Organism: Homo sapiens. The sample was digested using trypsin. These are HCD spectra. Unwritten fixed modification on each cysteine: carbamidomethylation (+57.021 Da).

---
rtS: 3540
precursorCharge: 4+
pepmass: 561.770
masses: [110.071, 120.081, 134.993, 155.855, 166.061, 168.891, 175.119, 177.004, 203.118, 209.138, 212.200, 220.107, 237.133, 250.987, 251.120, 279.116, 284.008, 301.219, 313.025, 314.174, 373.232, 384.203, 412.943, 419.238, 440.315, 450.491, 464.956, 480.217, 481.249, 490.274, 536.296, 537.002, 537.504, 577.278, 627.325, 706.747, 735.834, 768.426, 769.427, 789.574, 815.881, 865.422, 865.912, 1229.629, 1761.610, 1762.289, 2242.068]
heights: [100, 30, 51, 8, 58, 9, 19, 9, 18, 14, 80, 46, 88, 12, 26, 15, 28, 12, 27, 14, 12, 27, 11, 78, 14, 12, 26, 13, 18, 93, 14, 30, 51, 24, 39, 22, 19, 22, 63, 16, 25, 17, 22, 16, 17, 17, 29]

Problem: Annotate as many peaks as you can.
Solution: 175.119 = y1 +R | 419.238 = y3 +PF | 490.274 = y4 +A | 627.325 = y5 +H | 314.174 = y5²⁺ | 815.881 = y13²⁺ | 865.422 = y14²⁺ +V | 537.002 = y17⁴⁺ +HFM | 237.133 = b2 +VH | 384.203 = b3 +F | 577.278 = b10²⁺ | 735.834 = b12²⁺ +MW | 209.138 = a2 | 251.120 = internal-FM-CO | 279.116 = internal-FM | 110.071 = imm(H) | 120.081 = imm(F)

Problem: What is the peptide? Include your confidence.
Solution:
* VHFMVSLDHSMWFHAPFR: 99%